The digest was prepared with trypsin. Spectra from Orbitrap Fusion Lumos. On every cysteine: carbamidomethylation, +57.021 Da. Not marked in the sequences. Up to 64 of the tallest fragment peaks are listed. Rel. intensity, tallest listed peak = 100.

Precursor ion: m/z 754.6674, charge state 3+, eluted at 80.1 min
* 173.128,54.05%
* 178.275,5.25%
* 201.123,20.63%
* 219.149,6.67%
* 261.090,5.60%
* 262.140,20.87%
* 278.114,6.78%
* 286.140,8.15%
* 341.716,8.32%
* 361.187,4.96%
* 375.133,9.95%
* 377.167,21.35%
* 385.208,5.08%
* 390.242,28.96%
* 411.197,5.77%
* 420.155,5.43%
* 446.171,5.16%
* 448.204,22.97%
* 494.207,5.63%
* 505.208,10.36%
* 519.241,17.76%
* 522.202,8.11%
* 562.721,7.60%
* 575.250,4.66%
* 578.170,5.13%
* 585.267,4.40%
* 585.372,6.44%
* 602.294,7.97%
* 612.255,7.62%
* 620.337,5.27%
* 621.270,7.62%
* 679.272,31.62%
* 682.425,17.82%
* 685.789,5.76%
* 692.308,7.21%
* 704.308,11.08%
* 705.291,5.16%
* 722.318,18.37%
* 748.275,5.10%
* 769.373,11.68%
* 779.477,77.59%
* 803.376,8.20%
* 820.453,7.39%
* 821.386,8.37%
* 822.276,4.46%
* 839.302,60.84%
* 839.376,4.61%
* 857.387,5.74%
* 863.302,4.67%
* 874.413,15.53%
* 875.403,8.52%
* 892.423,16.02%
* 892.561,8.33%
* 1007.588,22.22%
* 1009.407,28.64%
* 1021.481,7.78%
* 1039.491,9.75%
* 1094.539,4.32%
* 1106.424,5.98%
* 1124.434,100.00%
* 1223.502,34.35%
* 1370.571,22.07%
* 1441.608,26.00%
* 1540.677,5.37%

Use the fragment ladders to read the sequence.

Taking the precursor at m/z 754.6674 with its charge of 3+, we get a neutral mass of 2260.980 Da.

y ions: C-terminus first, starting mass water plus a proton (19.018):
y2 262.140: +243.122 = possibly D + K, or R + S
y3 377.167: +115.027 = D
y4 448.204: +71.037 = A
y5 519.241: +71.037 = A
y6 679.272: +160.031 = C(+57.02)
y7 839.302: +160.030 = C(+57.02)
y? 1009.407: +170.105 = possibly A + V, or G + L/I
y? 1124.434: +115.027 = D
y? 1223.502: +99.068 = V
y? 1370.571: +147.069 = F
y? 1441.608: +71.037 = A
y? 1540.677: +99.069 = V
Last y ion to MH+: 721.31 = a stretch that the mass alone does not identify

Stepping through the b ions from the N-terminus, beginning from a proton (1.007):
b2 201.123: +200.116 = possibly L/I + S, or T + V
b? 575.250: +374.127 = a stretch that the mass alone does not identify
b? 722.318: +147.068 = F
b? 821.386: +99.068 = V
b? 892.423: +71.037 = A
b? 1039.491: +147.068 = F

What the steps support is <gap 200.116><gap 374.127>FVAFVD<gap 170.105>CCAAD<gap 243.122>; they leave the rest open.

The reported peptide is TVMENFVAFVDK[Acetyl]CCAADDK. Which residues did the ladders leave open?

The gap of 200.116 is TV, calculated 200.116.
The gap of 374.127 is MEN, calculated 374.126.
The gap of 170.105 is K[Acetyl], calculated 170.106.
The gap of 243.122 is DK, calculated 243.122.
Peptide mass: 2260.980 Da (calculated).

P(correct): 90%
Explained peaks:
  173.13 a2
  201.12 b2
  261.09 int ME
  262.14 y2
  286.14 int DK[Acetyl]
  361.19 int NFV
  375.13 int MEN
  377.17 y3
  385.21 int VDK[Acetyl]
  420.16 y7^2
  446.17 int DK[Acetyl]C
  448.20 y4
  505.21 y8^2
  519.24 y5
  522.20 int MENF
  562.72 y9^2
  575.25 b5
  612.26 y10^2
  679.27 y6
  685.79 y11^2
  704.31 b6-H2O
  705.29 b6-NH3
  722.32 b6
  803.38 b7-H2O
  821.39 b7
  822.28 y7-NH3
  839.30 y7
  874.41 b8-H2O
  875.40 b8-NH3
  892.42 b8
  1009.41 y8
  1021.48 b9-H2O
  1039.49 b9
  1106.42 y9-H2O
  1124.43 y9
  1223.50 y10
  1370.57 y11
  1441.61 y12
  1540.68 y13